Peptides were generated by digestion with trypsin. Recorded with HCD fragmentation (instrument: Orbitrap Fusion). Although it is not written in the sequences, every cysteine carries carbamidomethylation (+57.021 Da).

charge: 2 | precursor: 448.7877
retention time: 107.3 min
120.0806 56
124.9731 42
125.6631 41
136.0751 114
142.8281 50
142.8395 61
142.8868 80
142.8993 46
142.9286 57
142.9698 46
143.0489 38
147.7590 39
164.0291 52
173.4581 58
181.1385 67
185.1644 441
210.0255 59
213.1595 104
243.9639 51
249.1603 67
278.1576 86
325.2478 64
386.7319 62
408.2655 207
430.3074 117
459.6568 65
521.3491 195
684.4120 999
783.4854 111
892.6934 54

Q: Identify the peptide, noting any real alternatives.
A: {"LVYILNR(+6.02)": 0.99}

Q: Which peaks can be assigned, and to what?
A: {"y5+": 684.4120, "a2+": 185.1644, "y3+": 408.2655, "y4+": 521.3491, "Y immonium": 136.0751, "y6+": 783.4854, "b2+": 213.1595, "y2-NH3+": 278.1576, "y1+": 181.1385}